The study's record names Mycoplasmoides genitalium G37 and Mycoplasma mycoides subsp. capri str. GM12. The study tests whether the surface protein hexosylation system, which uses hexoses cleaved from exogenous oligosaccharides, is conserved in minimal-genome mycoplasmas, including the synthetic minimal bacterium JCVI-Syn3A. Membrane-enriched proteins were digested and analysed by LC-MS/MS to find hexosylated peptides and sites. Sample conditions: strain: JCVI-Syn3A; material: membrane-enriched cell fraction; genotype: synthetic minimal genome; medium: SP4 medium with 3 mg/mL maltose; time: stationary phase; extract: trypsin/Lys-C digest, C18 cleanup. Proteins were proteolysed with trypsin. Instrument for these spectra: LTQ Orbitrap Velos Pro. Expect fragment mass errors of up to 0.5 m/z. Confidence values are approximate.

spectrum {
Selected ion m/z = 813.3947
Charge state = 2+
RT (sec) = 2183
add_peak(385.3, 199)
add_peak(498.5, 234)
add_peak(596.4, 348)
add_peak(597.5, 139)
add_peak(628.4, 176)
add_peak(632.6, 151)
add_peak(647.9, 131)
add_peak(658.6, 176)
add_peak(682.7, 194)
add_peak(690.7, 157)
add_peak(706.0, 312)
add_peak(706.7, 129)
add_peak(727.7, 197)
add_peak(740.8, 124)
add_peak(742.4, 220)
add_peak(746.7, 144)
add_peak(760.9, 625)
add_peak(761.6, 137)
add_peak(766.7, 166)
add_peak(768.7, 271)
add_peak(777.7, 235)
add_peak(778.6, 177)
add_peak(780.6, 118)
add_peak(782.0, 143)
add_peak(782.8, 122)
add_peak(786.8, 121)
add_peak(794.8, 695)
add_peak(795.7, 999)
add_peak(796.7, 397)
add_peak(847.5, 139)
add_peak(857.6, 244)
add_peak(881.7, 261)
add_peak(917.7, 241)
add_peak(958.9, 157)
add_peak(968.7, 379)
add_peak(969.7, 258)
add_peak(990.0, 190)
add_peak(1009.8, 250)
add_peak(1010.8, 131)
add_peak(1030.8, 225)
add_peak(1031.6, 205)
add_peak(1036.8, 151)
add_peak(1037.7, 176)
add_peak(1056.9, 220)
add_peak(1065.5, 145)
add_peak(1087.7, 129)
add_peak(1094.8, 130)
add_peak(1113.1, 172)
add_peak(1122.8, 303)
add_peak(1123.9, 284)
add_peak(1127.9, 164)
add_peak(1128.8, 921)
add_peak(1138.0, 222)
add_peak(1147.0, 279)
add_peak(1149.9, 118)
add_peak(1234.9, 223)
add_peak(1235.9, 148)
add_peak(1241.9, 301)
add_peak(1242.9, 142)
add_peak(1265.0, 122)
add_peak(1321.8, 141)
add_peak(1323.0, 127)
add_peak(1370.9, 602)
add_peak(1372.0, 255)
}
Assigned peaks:
m/z 498.5: b4+
m/z 596.4: y6+
m/z 597.5: y6+ 13C
m/z 658.6: b5+
m/z 881.7: y9+
m/z 917.7: b8+
m/z 968.7: y10+
m/z 969.7: y10+ 13C
m/z 1030.8: b9+
m/z 1087.7: b10+
m/z 1128.8: y11+
m/z 1234.9: b11+
m/z 1235.9: b11+ 13C
m/z 1241.9: y12+
m/z 1242.9: y12+ 13C
m/z 1321.8: b12+
m/z 1323.0: b12+ 13C
m/z 1370.9: y13+
m/z 1372.0: y13+ 13C
Top candidate: (cam)-VVELC(cam)SGDIGFSSAK, probability 0.70 / other, probability 0.30